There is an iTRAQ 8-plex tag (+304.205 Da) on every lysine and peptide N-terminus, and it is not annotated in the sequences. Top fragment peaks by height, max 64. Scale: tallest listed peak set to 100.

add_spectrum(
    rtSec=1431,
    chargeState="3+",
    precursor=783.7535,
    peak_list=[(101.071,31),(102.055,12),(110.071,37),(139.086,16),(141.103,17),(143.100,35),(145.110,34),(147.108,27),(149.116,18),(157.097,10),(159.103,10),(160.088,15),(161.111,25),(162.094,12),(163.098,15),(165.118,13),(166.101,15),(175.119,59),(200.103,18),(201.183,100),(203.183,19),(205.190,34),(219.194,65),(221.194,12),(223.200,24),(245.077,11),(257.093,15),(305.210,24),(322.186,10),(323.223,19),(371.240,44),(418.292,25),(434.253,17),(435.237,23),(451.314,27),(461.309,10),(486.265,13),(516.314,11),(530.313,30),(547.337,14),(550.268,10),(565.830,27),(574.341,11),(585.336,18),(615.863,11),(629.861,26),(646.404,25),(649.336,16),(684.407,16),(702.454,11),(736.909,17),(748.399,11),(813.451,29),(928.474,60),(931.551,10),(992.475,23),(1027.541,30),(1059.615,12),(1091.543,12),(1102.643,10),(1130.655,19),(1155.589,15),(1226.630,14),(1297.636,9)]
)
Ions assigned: 175.119 -> y1; 435.237 -> y3; 550.268 -> y4; 649.336 -> y5; 748.399 -> y6; 992.475 -> y8; 1091.543 -> y9; 461.309 -> b1; 702.454 -> b3; 931.551 -> b5; 1059.615 -> b6; 530.313 -> b6²⁺; 1130.655 -> b7; 565.830 -> b7²⁺; 629.861 -> b8²⁺; 736.909 -> b10²⁺; 371.240 -> y3-CH4SO; 486.265 -> y4-CH4SO; 585.336 -> y5-CH4SO; 684.407 -> y6-CH4SO; 928.474 -> y8-CH4SO; 1027.541 -> y9-CH4SO; 1226.630 -> y11-CH4SO; 101.071 -> Q immonium; 102.055 -> E immonium; 305.210 -> tag ion
Potential peptides:
1) RLQQTQAQVDEVVDIM[+15.9949]R | secure, 99%
Calculated monoisotopic mass: 2348.2425 Da
Precursor mass error: -1.6 ppm
Bond coverage: 13 of 16
Residues the ladder does not order: L2-Q3, Q4-T5, I15-M16

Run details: Sample origin: Acanthochromis polyacanthus. Conditions of this sample: material: whole brain; time: juvenile, 5 weeks old; extract: protein, tryptic peptides, SCX fractionated; mixed channels: control and elevated CO2 (short-term, long-term, inter-generational) for sensitive and tolerant parental phenotypes. Proteins were subjected to digestion with trypsin. The experiment used Q Exactive HF as its mass spectrometer.